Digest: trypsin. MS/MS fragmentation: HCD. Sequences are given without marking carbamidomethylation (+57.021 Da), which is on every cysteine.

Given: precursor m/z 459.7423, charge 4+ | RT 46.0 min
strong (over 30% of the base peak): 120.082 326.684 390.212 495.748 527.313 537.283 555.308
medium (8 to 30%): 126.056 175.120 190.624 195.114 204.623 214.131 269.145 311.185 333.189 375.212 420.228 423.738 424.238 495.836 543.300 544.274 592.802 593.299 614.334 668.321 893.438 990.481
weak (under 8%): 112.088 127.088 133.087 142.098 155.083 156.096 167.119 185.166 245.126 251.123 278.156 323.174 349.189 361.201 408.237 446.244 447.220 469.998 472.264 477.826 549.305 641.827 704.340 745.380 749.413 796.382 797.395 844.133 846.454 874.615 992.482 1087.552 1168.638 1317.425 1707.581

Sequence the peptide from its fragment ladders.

The precursor ion (m/z 459.7423, charge 4+) has a neutral mass of 1834.940 Da.

For the y series, read from the C-terminus and start from water plus a proton (19.018):
y1 175.120: +156.102 = R
y3 333.189: +158.069 = a gap consistent with A + S, or G + T
y4 390.212: +57.023 = G
y5 537.283: +147.071 = F
y6 668.321: +131.038 = M
y 796.382: +128.061 = a gap consistent with Q, or A + G
y 893.438: +97.056 = P
y 990.481: +97.043 = P
y 1087.552: +97.071 = P
Delta mass, final y ion to intact peptide (MH+): 748.40 = a gap of unknown composition

b series, N-terminal end first, starting from the mass of a proton (1.007):
b2 214.131: +213.124 = a gap consistent with G + R, or N + V
b3 311.185: +97.054 = P
b4 408.237: +97.052 = P
b5 555.308: +147.071 = F
b7 749.413: +194.105 = maybe P + P
b 1168.638: +419.225 = a gap of unknown composition

Combined: [213.124 Da]PPF[194.105 Da]PPP[128.061 Da]MFG[158.069 Da]R. These steps give only the mass of each gap.

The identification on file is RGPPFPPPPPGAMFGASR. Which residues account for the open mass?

The gap of 213.124 is RG, calculated 213.123.
The gap of 194.105 is PP, calculated 194.106.
The gap of 128.061 is GA, calculated 128.059.
The gap of 158.069 is AS, calculated 158.069.
The peptide's calculated mass is 1834.930 Da.

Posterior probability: 99%
Explained peaks:
Imm-R-NH3	112.088
Imm-F	120.082
internal GP-CO	127.088
internal GP	155.083
b3++	156.096
internal PP-CO	167.119
y1	175.120
internal PP	195.114
b4++	204.623
b2	214.131
y2-NH3	245.126
y5++	269.145
b5++	278.156
b3	311.185
internal PPGA	323.174
b6++	326.684
y3	333.189
internal PPPG	349.189
b7++	375.212
y4	390.212
b4	408.237
internal PPPGA	420.228
b8++	423.738
internal PPPPG	446.244
y9++	447.220
b9++	472.264
y10++	495.748
a5	527.313
y5	537.283
internal PPPPPG	543.300
y11++	544.274
b11++	549.305
b5	555.308
y12++	592.802
b13-NH3++	641.827
y6	668.321
b7	749.413
y8	796.382
y9	893.438
y10	990.481
y11	1087.552
b12	1168.638